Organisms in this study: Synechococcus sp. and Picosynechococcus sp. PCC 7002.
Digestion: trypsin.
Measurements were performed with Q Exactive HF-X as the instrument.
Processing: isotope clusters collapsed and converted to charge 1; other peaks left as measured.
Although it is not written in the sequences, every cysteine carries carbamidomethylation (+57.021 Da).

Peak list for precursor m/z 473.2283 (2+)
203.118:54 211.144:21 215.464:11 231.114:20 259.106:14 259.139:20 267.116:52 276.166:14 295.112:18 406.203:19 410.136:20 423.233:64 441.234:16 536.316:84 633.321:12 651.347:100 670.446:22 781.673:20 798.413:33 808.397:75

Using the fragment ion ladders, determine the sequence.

The 2+ precursor at m/z 473.2283 corresponds to a neutral mass of 944.442 Da.

Start at 19.018 (water plus a proton) and follow the y series from the C-terminus:
y2 276.166: +257.148 = maybe E + K, or R + T; order not shown
y3 423.233: +147.067 = F
y4 536.316: +113.083 = L/I
y5 651.347: +115.031 = D
y6 798.413: +147.066 = F
From: last y ion; to: whole peptide (MH+); difference: 147.04 = M(+15.99)

b ions: N-terminus first, starting mass one proton (1.007):
b2 295.112: +294.105 = maybe F + M(+15.99), or M + Y; order not shown
b3 410.136: +115.024 = D

The steps fix M(+15.99)FDLF[257.148], where a mass stands for residues that they leave open. Mass does not tell L from I, so L stands for either.

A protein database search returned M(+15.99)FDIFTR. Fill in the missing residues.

TR weighs 257.149, for the gap of 257.148.
The whole peptide comes to 944.443 Da, against 944.442 measured.

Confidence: very high, 99%
Fragment ions:
  231.11 b2-CH4SO
  259.14 y2-NH3
  267.12 a2
  276.17 y2
  295.11 b2
  406.20 y3-NH3
  410.14 b3
  423.23 y3
  536.32 y4
  651.35 y5
  798.41 y6